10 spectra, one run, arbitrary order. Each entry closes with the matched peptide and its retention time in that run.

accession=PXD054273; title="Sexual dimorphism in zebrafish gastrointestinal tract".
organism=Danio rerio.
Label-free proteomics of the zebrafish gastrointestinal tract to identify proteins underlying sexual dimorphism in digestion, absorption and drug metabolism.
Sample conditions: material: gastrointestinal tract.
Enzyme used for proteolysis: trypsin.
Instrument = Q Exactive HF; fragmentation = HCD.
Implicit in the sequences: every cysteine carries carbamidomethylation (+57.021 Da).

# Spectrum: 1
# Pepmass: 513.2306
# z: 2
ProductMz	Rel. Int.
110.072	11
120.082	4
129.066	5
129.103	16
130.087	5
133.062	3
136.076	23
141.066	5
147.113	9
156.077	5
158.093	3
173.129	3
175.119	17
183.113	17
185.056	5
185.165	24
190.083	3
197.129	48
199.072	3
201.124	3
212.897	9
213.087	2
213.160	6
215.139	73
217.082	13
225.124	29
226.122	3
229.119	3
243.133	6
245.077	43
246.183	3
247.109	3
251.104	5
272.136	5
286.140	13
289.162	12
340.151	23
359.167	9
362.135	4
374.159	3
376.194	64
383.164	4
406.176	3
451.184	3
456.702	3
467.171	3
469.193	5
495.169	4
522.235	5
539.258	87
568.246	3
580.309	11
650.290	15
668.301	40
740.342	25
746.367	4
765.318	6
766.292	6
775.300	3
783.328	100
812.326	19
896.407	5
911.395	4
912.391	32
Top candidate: ELDEYSNR (firm)
Peak identities: 175.119: y1 +R, 289.162: y2 +N, 376.194: y3 +S, 539.258: y4 +Y, 668.301: y5 +E, 783.328: y6 +D, 896.407: y7 +L, 243.133: b2 +EL, 158.093: y1-NH3, 272.136: y2-NH3, 359.167: y3-NH3, 522.235: y4-NH3, 650.290: y5-H2O, 765.318: y6-H2O, 383.164: y6-H2O++, 225.124: b2-H2O, 340.151: b3-H2O, 469.193: b4-H2O, 215.139: a2, 201.124: LD-CO internal, 217.082: DE-CO internal, 229.119: LD internal, 245.077: DE internal, 251.104: YS internal, 136.076: Imm-Y
RT (min): 12.3

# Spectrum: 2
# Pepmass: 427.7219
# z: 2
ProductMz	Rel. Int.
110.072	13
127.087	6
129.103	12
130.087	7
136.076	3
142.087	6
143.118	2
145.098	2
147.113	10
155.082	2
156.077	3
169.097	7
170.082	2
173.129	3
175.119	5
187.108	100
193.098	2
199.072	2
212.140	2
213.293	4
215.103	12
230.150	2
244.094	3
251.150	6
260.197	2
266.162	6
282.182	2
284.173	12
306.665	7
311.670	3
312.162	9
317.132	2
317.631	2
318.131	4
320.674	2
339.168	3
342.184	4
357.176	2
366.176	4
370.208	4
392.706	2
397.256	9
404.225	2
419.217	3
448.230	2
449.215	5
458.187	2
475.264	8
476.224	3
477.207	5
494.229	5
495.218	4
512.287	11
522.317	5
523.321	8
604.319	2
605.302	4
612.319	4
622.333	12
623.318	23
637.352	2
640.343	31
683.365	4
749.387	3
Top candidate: DVQDLHK (firm)
Peak identities: 147.113: y1 +K, 284.173: y2 +H, 397.256: y3 +L, 512.287: y4 +D, 640.343: y5 +Q, 320.674: y5++, 370.208: y6++ +V, 215.103: b2 +DV, 458.187: b4 +QD, 129.103: y1-H2O, 130.087: y1-NH3, 266.162: y2-H2O, 622.333: y5-H2O, 623.318: y5-NH3, 311.670: y5-H2O++, 312.162: y5-NH3++, 187.108: a2, 244.094: QD internal, 251.150: LH internal, 357.176: QDL internal, 366.176: DLH internal, 110.072: Imm-H
RT (min): 8.3

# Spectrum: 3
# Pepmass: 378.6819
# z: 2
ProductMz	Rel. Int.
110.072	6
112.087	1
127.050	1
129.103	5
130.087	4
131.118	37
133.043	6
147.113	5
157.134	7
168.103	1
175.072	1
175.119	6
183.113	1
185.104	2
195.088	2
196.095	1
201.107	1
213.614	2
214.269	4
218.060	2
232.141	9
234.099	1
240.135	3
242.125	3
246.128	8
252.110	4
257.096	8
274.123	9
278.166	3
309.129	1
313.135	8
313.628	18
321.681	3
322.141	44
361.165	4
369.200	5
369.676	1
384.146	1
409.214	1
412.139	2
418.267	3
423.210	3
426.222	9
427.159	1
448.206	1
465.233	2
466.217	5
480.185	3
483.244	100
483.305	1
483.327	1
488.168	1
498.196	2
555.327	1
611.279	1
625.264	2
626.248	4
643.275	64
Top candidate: LCGGHGR (firm)
Peak identities: 175.119: y1 +R, 232.141: y2 +G, 369.200: y3 +H, 426.222: y4 +G, 213.614: y4++, 483.244: y5 +G, 242.125: y5++, 643.275: y6 +C, 322.141: y6++, 274.123: b2 +LC, 466.217: y5-NH3, 626.248: y6-NH3, 313.628: y6-NH3++, 313.135: b3-H2O, 246.128: a2, 369.676: p-H2O++, 195.088: GH internal, 218.060: CG internal, 252.110: GGH internal, 309.129: GGHG internal, 412.139: CGGH internal, 110.072: Imm-H, 112.087: Imm-R-NH3, 133.043: Imm-C(cam)
RT (min): 0.9

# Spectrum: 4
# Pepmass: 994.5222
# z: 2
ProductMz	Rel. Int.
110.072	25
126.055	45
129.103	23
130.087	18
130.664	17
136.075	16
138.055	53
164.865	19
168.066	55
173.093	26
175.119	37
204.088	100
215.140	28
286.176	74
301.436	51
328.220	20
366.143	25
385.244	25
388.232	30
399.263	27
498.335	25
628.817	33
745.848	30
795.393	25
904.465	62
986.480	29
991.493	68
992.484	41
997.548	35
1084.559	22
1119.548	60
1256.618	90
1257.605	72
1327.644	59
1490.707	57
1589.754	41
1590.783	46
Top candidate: TALIVYAHQSPASFNAAAR (firm)
Peak identities: 175.119: y1 +R, 388.232: y4 +AAA, 904.465: y9, 991.493: y10 +S, 1119.548: y11 +Q, 1256.618: y12 +H, 628.817: y12++, 1327.644: y13 +A, 1490.707: y14 +Y, 745.848: y14++, 1589.754: y15 +V, 795.393: y15++, 173.093: b2 +TA, 286.176: b3 +L, 399.263: b4 +I, 498.335: b5 +V, 997.548: b9, 1084.559: b10 +S, 110.072: Imm-H, 136.075: Imm-Y
RT (min): 51.0

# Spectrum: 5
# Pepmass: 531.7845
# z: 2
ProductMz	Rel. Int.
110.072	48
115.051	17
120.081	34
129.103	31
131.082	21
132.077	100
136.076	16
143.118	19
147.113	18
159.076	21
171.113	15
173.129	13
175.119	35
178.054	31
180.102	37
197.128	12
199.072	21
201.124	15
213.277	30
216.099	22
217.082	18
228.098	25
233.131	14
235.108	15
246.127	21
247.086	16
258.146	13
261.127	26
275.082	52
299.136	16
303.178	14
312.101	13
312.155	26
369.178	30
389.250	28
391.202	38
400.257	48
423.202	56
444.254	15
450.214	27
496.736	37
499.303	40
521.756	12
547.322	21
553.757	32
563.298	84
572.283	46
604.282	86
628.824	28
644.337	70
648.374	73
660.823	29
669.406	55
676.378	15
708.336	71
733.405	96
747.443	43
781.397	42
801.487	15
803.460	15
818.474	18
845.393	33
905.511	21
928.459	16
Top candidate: ESIGILM(ox)QR (firm)
Peak identities: 175.119: y1 +R, 303.178: y2 +Q, 450.214: y3 +M(ox), 563.298: y4 +L, 676.378: y5 +I, 733.405: y6 +G, 217.082: b2 +ES, 499.303: y4-CH4SO, 669.406: y6-CH4SO, 199.072: b2-H2O, 312.155: b3-H2O, 369.178: b4-H2O
RT (min): 34.7

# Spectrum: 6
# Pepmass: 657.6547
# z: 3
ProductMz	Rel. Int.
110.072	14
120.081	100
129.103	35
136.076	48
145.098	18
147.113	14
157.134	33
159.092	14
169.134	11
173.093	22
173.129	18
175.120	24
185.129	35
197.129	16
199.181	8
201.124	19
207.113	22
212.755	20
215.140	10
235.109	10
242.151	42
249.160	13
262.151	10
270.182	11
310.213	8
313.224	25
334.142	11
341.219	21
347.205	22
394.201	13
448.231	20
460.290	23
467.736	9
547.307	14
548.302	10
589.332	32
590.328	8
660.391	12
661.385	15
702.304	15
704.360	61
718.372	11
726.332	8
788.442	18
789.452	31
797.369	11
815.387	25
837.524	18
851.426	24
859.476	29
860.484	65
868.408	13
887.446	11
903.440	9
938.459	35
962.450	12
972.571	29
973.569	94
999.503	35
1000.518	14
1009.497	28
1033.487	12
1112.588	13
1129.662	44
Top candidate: YLCHQLFASFDELATR (firm)
Peak identities: 175.120: y1 +R, 347.205: y3 +AT, 460.290: y4 +L, 589.332: y5 +E, 704.360: y6 +D, 851.426: y7 +F, 938.459: y8 +S, 1009.497: y9 +A, 702.304: b5, 815.387: b6 +L, 962.450: b7 +F, 1033.487: b8 +A, 797.369: b6-H2O, 249.160: a2, 110.072: Imm-H, 120.081: Imm-F, 136.076: Imm-Y
RT (min): 75.0

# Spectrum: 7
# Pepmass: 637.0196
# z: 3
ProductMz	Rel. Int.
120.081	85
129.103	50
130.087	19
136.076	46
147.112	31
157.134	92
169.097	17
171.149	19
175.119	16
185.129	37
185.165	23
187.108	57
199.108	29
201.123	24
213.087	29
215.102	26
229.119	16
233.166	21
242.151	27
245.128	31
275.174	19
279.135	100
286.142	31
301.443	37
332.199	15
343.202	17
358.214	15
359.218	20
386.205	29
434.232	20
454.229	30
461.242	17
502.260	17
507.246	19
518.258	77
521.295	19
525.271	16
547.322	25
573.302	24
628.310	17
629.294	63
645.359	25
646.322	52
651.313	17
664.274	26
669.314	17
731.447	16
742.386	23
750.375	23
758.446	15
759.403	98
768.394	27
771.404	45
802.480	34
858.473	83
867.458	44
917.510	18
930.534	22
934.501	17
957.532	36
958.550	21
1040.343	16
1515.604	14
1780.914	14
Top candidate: ALPDLQAGSVVVLQGGEQK (firm)
Peak identities: 147.112: y1 +K, 275.174: y2 +Q, 461.242: y4 +GE, 518.258: y5 +G, 646.322: y6 +Q, 759.403: y7 +L, 858.473: y8 +V, 957.532: y9 +V, 185.129: b2 +AL, 129.103: y1-H2O, 130.087: y1-NH3, 386.205: y3-H2O, 628.310: y6-H2O, 629.294: y6-NH3, 742.386: y7-NH3, 934.501: b10-H2O, 157.134: a2, 343.202: GSVV internal, 454.229: PDLQ internal, 525.271: PDLQA internal
RT (min): 66.7

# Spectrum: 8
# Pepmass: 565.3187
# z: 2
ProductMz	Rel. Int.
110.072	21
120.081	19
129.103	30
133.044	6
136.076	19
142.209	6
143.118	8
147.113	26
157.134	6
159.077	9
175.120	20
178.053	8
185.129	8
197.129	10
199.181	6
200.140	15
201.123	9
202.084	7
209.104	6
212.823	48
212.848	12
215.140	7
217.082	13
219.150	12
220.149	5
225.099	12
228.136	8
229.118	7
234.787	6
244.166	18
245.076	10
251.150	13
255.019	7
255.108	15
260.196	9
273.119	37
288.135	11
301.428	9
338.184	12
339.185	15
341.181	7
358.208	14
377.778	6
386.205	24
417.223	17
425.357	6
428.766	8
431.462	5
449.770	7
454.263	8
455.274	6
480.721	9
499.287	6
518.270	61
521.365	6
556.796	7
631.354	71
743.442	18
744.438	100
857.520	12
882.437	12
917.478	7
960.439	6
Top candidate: ASNILITGANR (firm)
Peak identities: 175.120: y1 +R, 417.223: y4 +GAN, 518.270: y5 +T, 631.354: y6 +I, 744.438: y7 +L, 857.520: y8 +I, 159.077: b2 +AS, 273.119: b3 +N, 386.205: b4 +I, 499.287: b5 +L, 255.108: b3-H2O, 358.208: a4
RT (min): 25.5

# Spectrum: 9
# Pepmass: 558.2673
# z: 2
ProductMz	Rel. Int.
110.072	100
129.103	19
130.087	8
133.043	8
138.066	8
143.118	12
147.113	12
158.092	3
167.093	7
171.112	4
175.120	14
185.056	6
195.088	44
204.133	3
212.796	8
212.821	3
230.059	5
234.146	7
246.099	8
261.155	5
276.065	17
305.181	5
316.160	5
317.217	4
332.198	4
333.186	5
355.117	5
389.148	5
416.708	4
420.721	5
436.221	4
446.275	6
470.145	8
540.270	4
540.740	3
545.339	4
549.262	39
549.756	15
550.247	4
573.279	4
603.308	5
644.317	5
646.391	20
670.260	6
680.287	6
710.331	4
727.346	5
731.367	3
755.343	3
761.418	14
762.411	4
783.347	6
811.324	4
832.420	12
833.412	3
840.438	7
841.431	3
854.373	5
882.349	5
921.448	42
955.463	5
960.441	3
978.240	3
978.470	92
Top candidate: HGCDTVIASR (firm)
Peak identities: 175.120: y1 +R, 333.186: y3 +AS, 446.275: y4 +I, 545.339: y5 +V, 646.391: y6 +T, 761.418: y7 +D, 921.448: y8 +C, 978.470: y9 +G, 195.088: b2 +HG, 355.117: b3 +C, 470.145: b4 +D, 670.260: b6 +TV, 783.347: b7 +I, 854.373: b8 +A, 158.092: y1-NH3, 316.160: y3-NH3, 167.093: a2, 549.262: p-H2O++, 549.756: p-NH3++, 276.065: CD internal, 110.072: Imm-H, 133.043: Imm-C(cam)
RT (min): 9.0

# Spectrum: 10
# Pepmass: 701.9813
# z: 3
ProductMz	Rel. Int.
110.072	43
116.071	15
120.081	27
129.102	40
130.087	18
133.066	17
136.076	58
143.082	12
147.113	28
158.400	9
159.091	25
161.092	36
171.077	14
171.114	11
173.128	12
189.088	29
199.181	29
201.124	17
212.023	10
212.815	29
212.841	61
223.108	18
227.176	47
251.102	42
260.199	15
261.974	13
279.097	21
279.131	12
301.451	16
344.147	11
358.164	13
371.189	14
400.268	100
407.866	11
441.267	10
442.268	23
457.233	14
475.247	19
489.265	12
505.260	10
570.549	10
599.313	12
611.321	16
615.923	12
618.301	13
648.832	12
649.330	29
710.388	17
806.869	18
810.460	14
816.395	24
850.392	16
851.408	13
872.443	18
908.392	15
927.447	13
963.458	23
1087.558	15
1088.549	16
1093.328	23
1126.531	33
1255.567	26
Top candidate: TSTDSSGNVEYFWDDPRK (firm)
Peak identities: 147.113: y1 +K, 400.268: y3 +PR, 816.395: y6 +WDD, 963.458: y7 +F, 1126.531: y8 +Y, 1255.567: y9 +E, 806.869: y13++, 850.392: y14++ +S, 189.088: b2 +TS, 129.102: y1-H2O, 130.087: y1-NH3, 171.077: b2-H2O, 161.092: a2, 120.081: Imm-F, 136.076: Imm-Y, 159.091: Imm-W
RT (min): 55.1